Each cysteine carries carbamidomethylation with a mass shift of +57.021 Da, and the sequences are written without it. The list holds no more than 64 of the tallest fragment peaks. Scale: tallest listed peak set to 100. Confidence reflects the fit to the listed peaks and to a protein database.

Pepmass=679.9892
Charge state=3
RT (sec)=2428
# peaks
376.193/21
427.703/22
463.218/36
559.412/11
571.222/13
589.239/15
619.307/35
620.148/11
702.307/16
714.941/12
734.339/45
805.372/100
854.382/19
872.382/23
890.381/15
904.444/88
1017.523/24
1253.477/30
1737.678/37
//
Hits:
1. QMAEEITSMLVADGVSNDK [very strong]
Modifications: none; Calculated mass: 2036.9395 Da; Matched intensity: 72%; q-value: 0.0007; Taxon: Arabidopsis thaliana; Neutral mass: 2036.946 Da
Ions assigned:
- 463.218: y4
- 571.222: b5-H2O
- 589.239: b5
- 619.307: y6
- 702.307: b6
- 734.339: y7
- 805.372: y8
- 872.382: b8-H2O
- 890.381: b8
- 904.444: y9
- 1017.523: y10

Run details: The sample analysed here came from Arabidopsis thaliana. Conditions of this sample: strain: Col-0; time: 2.5 weeks growth; medium: soil, 16 hour photoperiod. The enzyme used for digestion was trypsin. Instrument used: Q Exactive.